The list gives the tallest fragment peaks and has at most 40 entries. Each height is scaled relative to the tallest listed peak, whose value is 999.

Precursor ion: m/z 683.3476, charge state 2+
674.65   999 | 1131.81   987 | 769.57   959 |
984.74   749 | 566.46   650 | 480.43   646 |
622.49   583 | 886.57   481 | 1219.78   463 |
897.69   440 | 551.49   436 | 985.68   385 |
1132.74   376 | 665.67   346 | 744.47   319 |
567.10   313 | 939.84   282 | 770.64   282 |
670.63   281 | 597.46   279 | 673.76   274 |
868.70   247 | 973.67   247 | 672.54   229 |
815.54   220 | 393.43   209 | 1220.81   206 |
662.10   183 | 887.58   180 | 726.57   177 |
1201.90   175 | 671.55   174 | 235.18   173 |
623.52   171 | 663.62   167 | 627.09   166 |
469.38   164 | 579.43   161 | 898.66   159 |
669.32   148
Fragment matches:
393.43,y3 +FVK
480.43,y4 +S
551.49,y5 +A
622.49,y6 +A
769.57,y7 +F
897.69,y8 +Q
984.74,y9 +S
1131.81,y10 +F
566.46,y10 2+
235.18,b2 +SF
469.38,b4 +FS
597.46,b5 +Q
744.47,b6 +F
815.54,b7 +A
886.57,b8 +A
973.67,b9 +S
1219.78,b11 +FV
579.43,b5-H2O
726.57,b6-H2O
674.65,prec-H2O 2+
623.52,y6 13C
770.64,y7 13C
887.58,b8 13C
898.66,y8 13C
985.68,y9 13C
1132.74,y10 13C
1220.81,b11 13C
Leading candidate: SFFSQFAASFVK (secure, 99%)
Modified residues: none
Elemental formula: C67H92N14O17
Intensity explained: 79%
Measured neutral mass: 1364.681 Da

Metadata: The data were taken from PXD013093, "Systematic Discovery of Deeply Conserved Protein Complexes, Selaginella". The origin of the sample is Selaginella moellendorffii. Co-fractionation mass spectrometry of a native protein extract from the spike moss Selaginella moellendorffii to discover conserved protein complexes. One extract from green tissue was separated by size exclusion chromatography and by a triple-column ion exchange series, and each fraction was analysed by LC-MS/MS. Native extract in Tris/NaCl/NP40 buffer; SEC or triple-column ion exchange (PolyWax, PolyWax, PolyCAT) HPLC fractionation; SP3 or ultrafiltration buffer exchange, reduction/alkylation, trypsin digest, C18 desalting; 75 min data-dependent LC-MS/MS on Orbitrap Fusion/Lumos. Recorded for this sample: run type: fraction series; material: green tissue; extract: native protein extract, size exclusion chromatography; fraction: SEC fraction 20. The digesting enzyme was trypsin. Instrument of acquisition: Orbitrap Fusion Lumos. Expect fragment mass errors of up to 0.5 m/z.